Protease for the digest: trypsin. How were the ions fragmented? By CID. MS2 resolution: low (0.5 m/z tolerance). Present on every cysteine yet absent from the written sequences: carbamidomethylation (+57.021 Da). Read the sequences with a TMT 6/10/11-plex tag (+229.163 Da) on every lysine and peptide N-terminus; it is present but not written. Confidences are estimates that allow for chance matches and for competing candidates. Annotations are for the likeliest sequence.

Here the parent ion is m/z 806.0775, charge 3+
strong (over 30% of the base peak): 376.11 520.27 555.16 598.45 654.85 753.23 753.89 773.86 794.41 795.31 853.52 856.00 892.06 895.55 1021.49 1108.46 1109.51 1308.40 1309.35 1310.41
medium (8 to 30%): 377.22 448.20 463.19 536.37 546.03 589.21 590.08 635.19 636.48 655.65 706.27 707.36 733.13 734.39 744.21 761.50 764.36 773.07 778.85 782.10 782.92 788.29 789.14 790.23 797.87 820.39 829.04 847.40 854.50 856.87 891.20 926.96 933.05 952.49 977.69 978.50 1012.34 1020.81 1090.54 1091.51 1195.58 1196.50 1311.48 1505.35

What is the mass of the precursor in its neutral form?
Multiplying (m/z − 1.00728) by 3 gives a neutral mass of 2415.211 Da.

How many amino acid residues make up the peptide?
18 amino acid residues.

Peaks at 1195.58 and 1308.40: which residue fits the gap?
The residue mass of leucine or isoleucine (L/I) is 113.08, which matches the gap of 112.82.

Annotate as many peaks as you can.
y1 376.11, y1 iso1 377.22, y2 463.19, y3 520.27, y9++ 555.16, y4 635.19, b9++ 654.85, y5 706.27, y5 iso1 707.36, y12++ 733.13, b5 820.39, y6 853.52, y6 iso1 854.50, b13++ 856.00, b14++ 891.20, b16++ 977.69, b17++ 1020.81, y9 1108.46, b8 1195.58, b9 1308.40, b9 iso1 1309.35

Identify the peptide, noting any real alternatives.
1) VYQAEMDELPSAFADGSK	0.99

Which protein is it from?
Repulsive guidance molecule A (Rgma, Q6PCX7, Mus musculus), residues 232 to 249.

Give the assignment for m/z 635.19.
What appears at m/z 635.19 is y4, namely the last 4 residues (DGSK), charge 1+.